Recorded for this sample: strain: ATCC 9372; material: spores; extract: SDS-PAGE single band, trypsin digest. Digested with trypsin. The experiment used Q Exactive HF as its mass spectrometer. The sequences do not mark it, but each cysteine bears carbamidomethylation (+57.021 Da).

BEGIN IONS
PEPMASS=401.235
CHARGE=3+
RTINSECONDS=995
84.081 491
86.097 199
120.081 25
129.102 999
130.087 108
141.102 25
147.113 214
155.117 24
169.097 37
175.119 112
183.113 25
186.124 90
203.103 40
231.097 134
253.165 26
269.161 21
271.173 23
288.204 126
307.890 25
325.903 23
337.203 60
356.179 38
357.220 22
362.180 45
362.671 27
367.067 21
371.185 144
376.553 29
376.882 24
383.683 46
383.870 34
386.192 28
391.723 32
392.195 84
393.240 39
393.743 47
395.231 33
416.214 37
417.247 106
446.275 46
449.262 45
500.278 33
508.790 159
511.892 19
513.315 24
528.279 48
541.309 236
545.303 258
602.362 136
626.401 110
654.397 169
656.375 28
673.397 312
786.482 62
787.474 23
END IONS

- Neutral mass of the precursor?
  Result 1200.683 Da; calc: (m/z − 1.00728) × 3.

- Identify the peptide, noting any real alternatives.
  GKTEIKQELR
Confidence: 99%

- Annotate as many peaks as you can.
  K-NH3 immonium 84.08; L/I immonium 86.10; b2-NH3+ 169.10; y1+ 175.12; b2+ 186.12; b3-H2O+ 269.16; y2-NH3+ 271.17; y2+ 288.20; y5++ 337.20; y6++ 393.74; p-H2O+++ 395.23; b4+ 416.21; y3+ 417.25; y7-H2O++ 449.26; y8-NH3++ 500.28; y8++ 508.79; y4-NH3+ 528.28; y4+ 545.30; y5-NH3+ 656.38; y5+ 673.40; y6+ 786.48

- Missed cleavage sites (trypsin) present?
  Number missed: 2, directly after K2 and K6.

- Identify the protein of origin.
  2,3,4,5-tetrahydropyridine-2,6-dicarboxylate N-acetyltransferase (dapH, A0ABM5LW00), residues 225 to 234.

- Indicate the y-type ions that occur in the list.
  y1, y2, y3, y4, y5, y6 and y8.